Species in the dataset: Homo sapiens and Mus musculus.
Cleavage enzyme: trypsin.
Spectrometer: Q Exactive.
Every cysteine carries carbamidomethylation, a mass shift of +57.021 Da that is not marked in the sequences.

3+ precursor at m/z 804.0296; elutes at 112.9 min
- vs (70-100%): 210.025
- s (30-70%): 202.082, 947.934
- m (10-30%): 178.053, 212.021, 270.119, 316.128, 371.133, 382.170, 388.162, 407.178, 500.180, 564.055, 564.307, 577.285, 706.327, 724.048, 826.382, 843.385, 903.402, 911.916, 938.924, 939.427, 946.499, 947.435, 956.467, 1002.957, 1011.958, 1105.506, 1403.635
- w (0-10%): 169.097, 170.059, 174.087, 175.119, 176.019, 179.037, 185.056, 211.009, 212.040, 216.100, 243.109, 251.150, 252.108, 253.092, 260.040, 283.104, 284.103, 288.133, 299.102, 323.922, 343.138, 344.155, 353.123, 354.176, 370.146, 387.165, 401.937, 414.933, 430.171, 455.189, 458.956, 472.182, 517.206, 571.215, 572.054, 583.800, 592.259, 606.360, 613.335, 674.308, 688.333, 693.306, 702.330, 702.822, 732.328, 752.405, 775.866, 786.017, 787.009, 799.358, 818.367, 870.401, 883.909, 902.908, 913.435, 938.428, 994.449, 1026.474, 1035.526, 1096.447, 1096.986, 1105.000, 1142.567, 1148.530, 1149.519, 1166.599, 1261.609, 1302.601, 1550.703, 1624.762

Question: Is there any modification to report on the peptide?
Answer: The answer is no.

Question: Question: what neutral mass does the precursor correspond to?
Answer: 2409.067 Da. Working: subtract the proton mass 1.00728 from the m/z, then multiply by 3.

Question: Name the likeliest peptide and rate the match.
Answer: SNWEAGNTFTCSVLHEGLHNH
Reliability: very high, 99%

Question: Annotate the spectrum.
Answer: y2 +NH 270.119; y3 +H 407.178; y5 +GL 577.285; y6 +E 706.327; y7 +H 843.385; y8 +L 956.467; y10 +SV 1142.567; y11 +C 1302.601; y12 +T 1403.635; y12^2 702.330; y13 +F 1550.703; y13^2 775.866; y14^2 +T 826.382; y16^2 +GN 911.916; y17^2 +A 947.435; y18^2 +E 1011.958; y19^2 +W 1105.000; b2 +SN 202.082; b3 +W 388.162; b4 +E 517.206; y2-H2O 252.108; y2-NH3 253.092; y16-H2O^2 902.908; y16-NH3^2 903.402; y17-H2O^2 938.428; y17-NH3^2 938.924; y18-H2O^2 1002.957; b2-NH3 185.056; b3-H2O 370.146; b3-NH3 371.133; b4-NH3 500.180; b5-NH3 571.215; a2 174.087; internal AGN 243.109; internal LH 251.150; internal WE-CO 288.133; internal WE 316.128; internal AGNT 344.155; internal WEA 387.165; internal NWE 430.171; y17-NH3^2 isotope 939.427; y17^2 isotope 947.934; y19^2 isotope 1105.506